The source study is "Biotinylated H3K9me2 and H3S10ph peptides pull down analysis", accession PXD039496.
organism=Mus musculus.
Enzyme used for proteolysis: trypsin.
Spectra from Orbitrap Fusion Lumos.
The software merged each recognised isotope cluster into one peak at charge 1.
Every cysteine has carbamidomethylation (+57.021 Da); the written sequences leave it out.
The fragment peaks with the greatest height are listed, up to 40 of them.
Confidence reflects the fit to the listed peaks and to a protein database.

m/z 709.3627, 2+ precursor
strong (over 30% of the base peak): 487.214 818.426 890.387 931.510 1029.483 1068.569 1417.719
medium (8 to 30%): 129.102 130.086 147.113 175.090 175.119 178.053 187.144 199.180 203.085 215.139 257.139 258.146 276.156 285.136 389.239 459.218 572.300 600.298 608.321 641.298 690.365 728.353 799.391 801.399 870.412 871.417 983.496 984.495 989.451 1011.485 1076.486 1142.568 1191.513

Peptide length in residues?
It contains 12 residues.

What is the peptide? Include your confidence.
- MAFHLQATEIEK - confident, 99%

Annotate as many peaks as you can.
147.11  y1
276.16  y2
389.24  y3
690.37  y6
818.43  y7
931.51  y8
1068.57  y9
608.32  y10(2+)
203.09  b2
487.21  b4
600.30  b5
728.35  b6
799.39  b7
1029.48  b9
1142.57  b10
129.10  y1-H2O
130.09  y1-NH3
258.15  y2-H2O
801.40  y7-NH3
175.09  a2
459.22  a4
572.30  a5
1417.72  parent
257.14  int FH-CO
285.14  int FH

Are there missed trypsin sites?
None present.

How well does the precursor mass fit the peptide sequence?
The theoretical m/z is 709.3608, which gives an error of +2.6 ppm.

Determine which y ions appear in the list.
y1, y2, y3, y6, y7, y8, y9 and y10.

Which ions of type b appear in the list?
b2, b4, b5, b6, b7, b9 and b10.